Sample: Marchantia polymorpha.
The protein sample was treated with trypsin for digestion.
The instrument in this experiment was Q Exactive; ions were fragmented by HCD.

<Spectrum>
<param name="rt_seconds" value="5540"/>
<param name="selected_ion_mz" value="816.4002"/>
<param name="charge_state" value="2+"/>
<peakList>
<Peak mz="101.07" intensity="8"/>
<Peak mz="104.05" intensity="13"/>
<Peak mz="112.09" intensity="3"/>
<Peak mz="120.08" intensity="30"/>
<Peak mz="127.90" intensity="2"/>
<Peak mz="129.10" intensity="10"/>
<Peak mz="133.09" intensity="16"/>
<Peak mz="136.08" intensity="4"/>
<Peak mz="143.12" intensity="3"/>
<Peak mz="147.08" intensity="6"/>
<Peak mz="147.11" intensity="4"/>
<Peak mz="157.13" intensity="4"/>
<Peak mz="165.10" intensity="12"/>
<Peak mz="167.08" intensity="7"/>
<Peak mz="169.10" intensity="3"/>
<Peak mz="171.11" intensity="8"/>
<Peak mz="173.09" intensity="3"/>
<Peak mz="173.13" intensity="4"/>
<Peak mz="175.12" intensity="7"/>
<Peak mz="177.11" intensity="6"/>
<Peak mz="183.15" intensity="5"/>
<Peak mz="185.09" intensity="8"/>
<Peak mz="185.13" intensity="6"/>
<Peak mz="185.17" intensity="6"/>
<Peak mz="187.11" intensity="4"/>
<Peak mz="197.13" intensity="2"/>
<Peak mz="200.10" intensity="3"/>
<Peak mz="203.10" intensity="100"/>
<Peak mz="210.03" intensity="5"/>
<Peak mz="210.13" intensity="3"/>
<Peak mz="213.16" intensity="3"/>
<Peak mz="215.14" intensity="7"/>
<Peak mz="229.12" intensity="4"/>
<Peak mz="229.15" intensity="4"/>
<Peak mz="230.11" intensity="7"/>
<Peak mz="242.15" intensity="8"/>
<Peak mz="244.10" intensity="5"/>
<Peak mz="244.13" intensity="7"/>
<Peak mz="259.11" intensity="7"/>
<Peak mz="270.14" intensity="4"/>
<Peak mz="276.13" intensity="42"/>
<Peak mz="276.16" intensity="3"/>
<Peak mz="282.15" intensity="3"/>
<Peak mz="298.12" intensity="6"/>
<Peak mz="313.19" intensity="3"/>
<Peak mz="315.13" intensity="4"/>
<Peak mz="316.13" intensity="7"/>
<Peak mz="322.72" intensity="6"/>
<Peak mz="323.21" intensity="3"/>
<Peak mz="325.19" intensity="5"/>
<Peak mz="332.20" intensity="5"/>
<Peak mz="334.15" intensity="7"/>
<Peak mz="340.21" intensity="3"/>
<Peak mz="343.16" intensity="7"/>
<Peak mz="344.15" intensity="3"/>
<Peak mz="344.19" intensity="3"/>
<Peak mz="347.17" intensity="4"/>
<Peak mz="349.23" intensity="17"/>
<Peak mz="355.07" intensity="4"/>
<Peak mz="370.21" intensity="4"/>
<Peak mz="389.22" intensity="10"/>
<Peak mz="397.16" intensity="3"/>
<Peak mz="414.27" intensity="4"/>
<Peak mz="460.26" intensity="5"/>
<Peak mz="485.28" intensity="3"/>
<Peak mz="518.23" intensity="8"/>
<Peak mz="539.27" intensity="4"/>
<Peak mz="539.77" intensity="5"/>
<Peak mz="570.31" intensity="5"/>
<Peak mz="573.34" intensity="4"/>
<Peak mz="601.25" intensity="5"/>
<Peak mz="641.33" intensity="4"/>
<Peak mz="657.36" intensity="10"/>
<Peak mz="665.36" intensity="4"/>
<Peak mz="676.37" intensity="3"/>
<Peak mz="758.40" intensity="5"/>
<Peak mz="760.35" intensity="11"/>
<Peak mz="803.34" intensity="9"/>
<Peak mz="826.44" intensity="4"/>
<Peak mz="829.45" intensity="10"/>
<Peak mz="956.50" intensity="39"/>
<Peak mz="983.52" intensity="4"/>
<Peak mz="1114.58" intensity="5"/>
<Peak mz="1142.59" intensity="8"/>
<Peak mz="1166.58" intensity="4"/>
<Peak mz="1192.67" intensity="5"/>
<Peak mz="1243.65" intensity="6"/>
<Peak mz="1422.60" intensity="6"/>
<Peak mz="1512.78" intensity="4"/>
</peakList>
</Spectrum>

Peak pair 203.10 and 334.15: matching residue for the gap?
The spacing of 131.05 matches methionine (M), whose residue mass is 131.04.

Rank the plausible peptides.
ALAGFIQQPGMPSMPS 0.99

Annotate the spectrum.
  203.10 y2+
  334.15 y3+
  518.23 y5+
  803.34 y8+
  185.13 b2+
  313.19 b4+
  460.26 b5+
  573.34 b6+
  829.45 b8+
  1114.58 b11+
  185.09 y2-H2O+
  316.13 y3-H2O+
  157.13 a2+
  242.15 int(LAG)
  276.13 int(AGF)
  370.21 int(IQQ)
  389.22 int(FIQ)
  101.07 imm Q
  104.05 imm M
  120.08 imm F

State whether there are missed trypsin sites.
No, none.

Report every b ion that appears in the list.
b2, b4, b5, b6, b8 and b11.

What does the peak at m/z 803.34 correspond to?
The ion y8+ accounts for m/z 803.34: the last 8 residues (PGMPSMPS), charge 1+.

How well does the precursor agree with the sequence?
The mass error is +0.7 ppm, as the calculated m/z is 816.3996.